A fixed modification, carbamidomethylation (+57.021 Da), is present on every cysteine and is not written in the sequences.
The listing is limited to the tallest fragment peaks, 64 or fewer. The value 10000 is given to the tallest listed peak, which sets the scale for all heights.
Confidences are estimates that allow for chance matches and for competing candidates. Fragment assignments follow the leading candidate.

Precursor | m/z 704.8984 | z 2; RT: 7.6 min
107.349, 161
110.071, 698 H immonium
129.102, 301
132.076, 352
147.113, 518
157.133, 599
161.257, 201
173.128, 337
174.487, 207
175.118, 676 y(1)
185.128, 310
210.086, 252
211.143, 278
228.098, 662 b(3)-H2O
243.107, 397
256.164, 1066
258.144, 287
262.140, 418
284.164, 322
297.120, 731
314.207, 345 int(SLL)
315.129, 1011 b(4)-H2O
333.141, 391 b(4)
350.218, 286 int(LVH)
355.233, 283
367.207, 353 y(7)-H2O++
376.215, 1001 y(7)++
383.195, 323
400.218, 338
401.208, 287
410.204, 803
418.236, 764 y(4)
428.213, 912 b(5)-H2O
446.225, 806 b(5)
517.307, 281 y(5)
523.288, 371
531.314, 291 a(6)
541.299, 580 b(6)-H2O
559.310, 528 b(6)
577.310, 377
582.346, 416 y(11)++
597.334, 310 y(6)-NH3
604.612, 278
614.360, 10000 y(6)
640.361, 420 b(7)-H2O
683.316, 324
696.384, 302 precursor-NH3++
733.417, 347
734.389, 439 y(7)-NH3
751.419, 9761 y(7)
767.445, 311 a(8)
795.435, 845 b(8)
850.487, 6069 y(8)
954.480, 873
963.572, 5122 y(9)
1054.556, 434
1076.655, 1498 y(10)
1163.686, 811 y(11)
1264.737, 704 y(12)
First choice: GSTSLLVHPVSGVR, 99%
Modifications: none | Calculated mass: 1407.7834 Da | Precursor mass error: -0.8 ppm | Intensity explained: 80% | Bonds covered: 10 of 13 | Neutral mass: 1407.782 Da

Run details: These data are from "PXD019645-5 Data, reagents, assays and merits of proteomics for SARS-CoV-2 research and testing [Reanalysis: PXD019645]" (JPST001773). The protein sample was treated with trypsin for digestion. Spectrometer: Orbitrap Fusion Lumos.